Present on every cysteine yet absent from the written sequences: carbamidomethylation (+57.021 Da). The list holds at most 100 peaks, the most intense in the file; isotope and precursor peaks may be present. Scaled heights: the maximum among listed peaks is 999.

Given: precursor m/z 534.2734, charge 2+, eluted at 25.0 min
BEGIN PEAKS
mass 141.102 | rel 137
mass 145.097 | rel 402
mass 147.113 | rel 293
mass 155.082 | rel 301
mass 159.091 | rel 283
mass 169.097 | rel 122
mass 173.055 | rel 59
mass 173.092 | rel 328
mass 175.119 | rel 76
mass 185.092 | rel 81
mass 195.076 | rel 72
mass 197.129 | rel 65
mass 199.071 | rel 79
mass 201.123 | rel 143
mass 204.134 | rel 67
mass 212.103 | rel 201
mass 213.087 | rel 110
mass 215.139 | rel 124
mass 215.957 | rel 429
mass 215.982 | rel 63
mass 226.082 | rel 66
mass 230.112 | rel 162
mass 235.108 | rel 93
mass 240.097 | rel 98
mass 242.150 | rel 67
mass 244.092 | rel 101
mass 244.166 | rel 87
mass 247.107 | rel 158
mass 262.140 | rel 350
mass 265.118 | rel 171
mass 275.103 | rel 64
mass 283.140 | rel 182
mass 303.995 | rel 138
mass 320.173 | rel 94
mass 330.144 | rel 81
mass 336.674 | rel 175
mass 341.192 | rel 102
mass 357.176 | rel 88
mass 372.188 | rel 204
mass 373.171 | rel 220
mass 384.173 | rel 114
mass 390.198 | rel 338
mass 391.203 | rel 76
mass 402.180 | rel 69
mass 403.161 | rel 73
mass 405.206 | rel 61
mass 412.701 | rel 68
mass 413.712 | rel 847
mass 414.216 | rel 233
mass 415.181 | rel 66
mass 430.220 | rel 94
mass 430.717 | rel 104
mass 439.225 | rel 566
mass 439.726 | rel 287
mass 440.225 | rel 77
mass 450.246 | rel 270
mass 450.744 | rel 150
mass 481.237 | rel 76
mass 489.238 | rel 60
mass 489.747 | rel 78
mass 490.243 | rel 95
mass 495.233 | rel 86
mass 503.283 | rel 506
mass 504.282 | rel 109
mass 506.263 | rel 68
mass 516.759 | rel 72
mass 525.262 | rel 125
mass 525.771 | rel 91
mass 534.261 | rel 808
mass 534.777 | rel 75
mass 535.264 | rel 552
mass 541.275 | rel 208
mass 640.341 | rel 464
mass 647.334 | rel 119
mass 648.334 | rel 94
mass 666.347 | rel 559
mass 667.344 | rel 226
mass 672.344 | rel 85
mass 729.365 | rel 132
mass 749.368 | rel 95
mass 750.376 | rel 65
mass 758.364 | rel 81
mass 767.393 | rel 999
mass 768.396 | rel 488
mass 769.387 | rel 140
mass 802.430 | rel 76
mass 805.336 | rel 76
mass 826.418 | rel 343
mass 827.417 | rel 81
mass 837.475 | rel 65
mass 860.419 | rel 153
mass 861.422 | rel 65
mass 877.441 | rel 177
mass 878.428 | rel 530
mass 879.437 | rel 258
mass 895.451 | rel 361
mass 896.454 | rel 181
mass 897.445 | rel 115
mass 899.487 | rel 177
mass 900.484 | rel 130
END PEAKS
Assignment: ATQTYLQDK (99%)
PTMs: none; Share of listed intensity explained: 49%; Cleavages seen: 7 of 8; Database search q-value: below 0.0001; Taxon: Bos taurus; Neutral mass: 1066.532 Da; Residues the ladder does not order: A1-T2
Identified fragments:
y6: 767.393
y7-H2O++: 439.225
y5: 666.347
y7-NH3: 878.428
y4: 503.283
y6 isotope: 768.396
a2: 145.097
y7: 895.451
y2: 262.140
y3: 390.198
b2: 173.092
b2-H2O: 155.082
y1: 147.113
y7-H2O++ isotope: 439.726
y7-NH3 isotope: 879.437
y5 isotope: 667.344
y3-NH3: 373.171
y3-H2O: 372.188
int(TQ-H2O): 212.103
b3-H2O: 283.140
y7 isotope: 896.454
y7-H2O: 877.441
int(TY): 265.118
int(TQ): 230.112
int(TY-H2O): 247.107
parent-H2O++: 525.262
y4 isotope: 504.282
int(QD): 244.092
y8-NH3++: 490.243
int(LQD): 357.176
y8-H2O++: 489.747
y7-H2O++ 2nd isotope: 440.225
y3 isotope: 391.203
int(QTYL): 506.263
int(LQ): 242.150

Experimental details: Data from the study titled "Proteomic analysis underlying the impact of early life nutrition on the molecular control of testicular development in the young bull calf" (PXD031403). Sample: Bos taurus. The sample: material: testes parenchyma. Proteolysis was carried out with trypsin. MS/MS on Q Exactive, fragmentation by HCD.